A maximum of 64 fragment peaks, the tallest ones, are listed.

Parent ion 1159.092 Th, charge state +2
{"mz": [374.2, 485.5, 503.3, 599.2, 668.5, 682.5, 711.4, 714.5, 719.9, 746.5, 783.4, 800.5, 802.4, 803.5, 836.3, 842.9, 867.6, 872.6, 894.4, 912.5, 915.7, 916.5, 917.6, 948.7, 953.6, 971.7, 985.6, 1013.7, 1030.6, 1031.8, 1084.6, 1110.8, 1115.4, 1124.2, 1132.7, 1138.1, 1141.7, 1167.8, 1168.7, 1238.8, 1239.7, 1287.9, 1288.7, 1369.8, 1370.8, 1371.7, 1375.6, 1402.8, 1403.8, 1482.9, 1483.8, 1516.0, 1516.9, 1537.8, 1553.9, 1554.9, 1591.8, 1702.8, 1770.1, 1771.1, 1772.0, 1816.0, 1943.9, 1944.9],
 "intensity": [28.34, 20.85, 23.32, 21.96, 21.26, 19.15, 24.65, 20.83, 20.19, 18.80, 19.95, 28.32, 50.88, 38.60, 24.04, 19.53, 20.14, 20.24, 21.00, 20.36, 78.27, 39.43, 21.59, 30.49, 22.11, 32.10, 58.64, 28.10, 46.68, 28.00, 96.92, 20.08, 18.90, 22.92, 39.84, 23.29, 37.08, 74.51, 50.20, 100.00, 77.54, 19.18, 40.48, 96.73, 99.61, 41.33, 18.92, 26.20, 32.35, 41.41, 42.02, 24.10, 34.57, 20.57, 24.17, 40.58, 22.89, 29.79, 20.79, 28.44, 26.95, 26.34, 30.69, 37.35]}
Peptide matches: {"VFTSLSEAIMAHDLGELEVGAK": "99%"}
Calculated mass: 2316.1671 Da
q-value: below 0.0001
Protein: DNA-directed RNA polymerase subunit beta' (rpoC, A0A9X5LVD1)
Location: 601-622
Species: Cutibacterium granulosum
Stretches of unproven order: V1-T3, S4-L5, S6-E7, G15-L17, V19-K22
Assigned peaks: 374.2 (y4) | 503.3 (y5) | 746.5 (b7-H2O) | 802.4 (y8) | 915.7 (y9) | 916.5 (y9 isotope) | 948.7 (b9) | 985.6 (y19(2+)) | 1013.7 (y10-NH3) | 1030.6 (y10) | 1031.8 (y10 isotope) | 1132.7 (b11-H2O) | 1167.8 (y11) | 1168.7 (y11 isotope) | 1238.8 (y12) | 1239.7 (y12 isotope) | 1287.9 (b12) | 1369.8 (y13) | 1370.8 (y13 isotope) | 1402.8 (b13) | 1482.9 (y14) | 1483.8 (y14 isotope) | 1516.0 (b14) | 1553.9 (y15) | 1554.9 (b15-H2O) | 1770.1 (y17) | 1943.9 (b18) | 1944.9 (b18 isotope)

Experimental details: The sample originates from Cutibacterium granulosum DSM 20700. Digest: trypsin. MS instrument: Orbitrap Fusion Lumos | fragmentation: CID. Fragments were measured at unit resolution, so match them within 0.5 m/z.